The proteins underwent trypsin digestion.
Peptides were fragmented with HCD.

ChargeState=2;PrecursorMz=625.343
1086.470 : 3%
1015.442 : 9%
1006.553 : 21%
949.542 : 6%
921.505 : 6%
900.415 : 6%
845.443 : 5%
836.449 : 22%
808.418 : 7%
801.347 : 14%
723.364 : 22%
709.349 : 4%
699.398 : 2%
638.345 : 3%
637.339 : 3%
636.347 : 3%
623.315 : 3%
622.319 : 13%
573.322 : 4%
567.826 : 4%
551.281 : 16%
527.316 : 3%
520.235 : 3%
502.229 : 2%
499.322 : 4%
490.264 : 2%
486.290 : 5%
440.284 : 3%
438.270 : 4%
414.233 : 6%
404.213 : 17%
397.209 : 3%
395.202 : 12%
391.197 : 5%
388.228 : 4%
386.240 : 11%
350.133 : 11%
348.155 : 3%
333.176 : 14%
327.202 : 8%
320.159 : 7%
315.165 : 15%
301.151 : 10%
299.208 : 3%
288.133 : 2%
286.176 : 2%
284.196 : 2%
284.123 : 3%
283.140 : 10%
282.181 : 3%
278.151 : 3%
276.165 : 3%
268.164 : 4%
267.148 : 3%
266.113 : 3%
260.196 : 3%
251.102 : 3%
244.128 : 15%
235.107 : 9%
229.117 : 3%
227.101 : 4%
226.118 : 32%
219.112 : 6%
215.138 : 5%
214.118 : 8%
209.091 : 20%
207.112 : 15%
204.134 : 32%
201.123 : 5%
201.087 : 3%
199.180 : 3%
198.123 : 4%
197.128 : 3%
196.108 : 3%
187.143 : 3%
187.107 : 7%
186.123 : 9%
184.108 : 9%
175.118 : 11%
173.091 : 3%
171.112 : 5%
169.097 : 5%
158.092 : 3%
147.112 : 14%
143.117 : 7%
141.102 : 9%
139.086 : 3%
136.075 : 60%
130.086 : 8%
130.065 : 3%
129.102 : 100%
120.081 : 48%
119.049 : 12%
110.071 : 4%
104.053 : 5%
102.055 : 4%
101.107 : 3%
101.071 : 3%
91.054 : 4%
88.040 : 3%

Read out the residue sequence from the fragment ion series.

Precursor record: m/z 625.343 | charge 2+ | neutral mass 1248.671 Da.

y fragments, read from the C-terminus, starting with one water and one proton (19.018):
y1 147.112: +128.094 = K
y2 204.134: +57.022 = G
y3 333.176: +129.042 = E
y4 404.213: +71.037 = A
y5 551.281: +147.068 = F
y6 622.319: +71.038 = A
y7 723.364: +101.045 = T
y8 836.449: +113.085 = L/I
y10 1006.553: +170.104 = perhaps A + V, or G + L/I (order unknown)
Subtract the last y ion from the whole peptide (MH+): 243.13 = perhaps D + K, or R + S (order unknown)

b series, N-terminal residue first, counted from a proton (1.007):
b2 244.128: +243.121 = perhaps D + K, or G + W, or R + S (order unknown)
b3 301.151: +57.023 = G
b4 414.233: +113.082 = L/I
b5 527.316: +113.083 = L/I
b7 699.398: +172.082 = perhaps A + T (order unknown)

These steps get as far as {243.121}GLLTAFAEGK, leaving the gaps open. I and L are not distinguished.

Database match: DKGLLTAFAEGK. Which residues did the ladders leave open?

Gap 243.121 -> DK (243.122)
The peptide's calculated mass is 1248.671 Da.

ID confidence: almost certain
Identified fragments:
- y_1-H2O, 129.102
- F immonium, 120.081
- b_2-H2O, 226.118
- y_2, 204.134
- y_7, 723.364
- y_8, 836.449
- y_10, 1006.553
- y_4, 404.213
- y_5, 551.281
- y_3-H2O, 315.165
- b_2, 244.128
- y_1, 147.112
- y_3, 333.176
- y_6, 622.319
- a_4, 386.240
- b_3, 301.151
- b_3-H2O, 283.140
- y_2-H2O, 186.123
- y_1-NH3, 130.086
- y_2-NH3, 187.107
- int. TAF, 320.159
- b_4, 414.233
- int. TAFA, 391.197
- b_2-NH3, 227.101
- a_5, 499.322
- E immonium, 102.055
- int. LTA-H2O, 268.164
- y_11++, 567.826
- b_5, 527.316
- int. KGL, 299.208
- b_3-NH3, 284.123
- K immonium, 101.107
- b_4-NH3, 397.209
- int. FAE, 348.155
- a_1, 88.040
- int. GLL, 284.196
- b_7, 699.398
- int. LTA, 286.176